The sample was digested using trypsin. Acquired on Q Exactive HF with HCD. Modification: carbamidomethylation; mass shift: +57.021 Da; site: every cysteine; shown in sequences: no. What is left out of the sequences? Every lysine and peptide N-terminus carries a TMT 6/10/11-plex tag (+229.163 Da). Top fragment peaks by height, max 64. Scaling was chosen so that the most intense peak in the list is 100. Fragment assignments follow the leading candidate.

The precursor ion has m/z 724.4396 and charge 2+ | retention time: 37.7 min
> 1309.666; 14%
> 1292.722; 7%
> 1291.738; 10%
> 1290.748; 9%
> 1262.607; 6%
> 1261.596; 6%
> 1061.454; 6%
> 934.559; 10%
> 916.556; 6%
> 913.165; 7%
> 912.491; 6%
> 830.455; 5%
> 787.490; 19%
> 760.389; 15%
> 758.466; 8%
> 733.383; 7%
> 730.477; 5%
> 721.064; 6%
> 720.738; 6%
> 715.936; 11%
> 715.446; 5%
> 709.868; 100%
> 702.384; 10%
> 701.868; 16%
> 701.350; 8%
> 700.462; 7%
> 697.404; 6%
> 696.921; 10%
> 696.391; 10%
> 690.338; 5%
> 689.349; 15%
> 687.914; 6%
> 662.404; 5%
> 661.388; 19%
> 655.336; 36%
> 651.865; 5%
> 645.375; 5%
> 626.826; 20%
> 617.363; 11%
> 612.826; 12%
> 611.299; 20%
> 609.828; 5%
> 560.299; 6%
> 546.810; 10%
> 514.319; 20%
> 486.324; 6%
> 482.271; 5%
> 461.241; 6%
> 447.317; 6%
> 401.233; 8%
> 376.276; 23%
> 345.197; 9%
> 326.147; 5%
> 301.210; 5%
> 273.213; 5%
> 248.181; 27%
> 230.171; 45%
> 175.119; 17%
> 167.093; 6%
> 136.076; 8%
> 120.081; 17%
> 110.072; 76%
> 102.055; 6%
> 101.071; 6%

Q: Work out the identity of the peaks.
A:
230.171,whole tag
376.276,y1
514.319,b3
787.490,y6
661.388,b4
120.081,imm F
934.559,y7
401.233,b2
486.324,a3
916.556,y7-H2O
447.317,y2

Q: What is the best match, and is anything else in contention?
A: {"NGIFPATAAK": "99%"}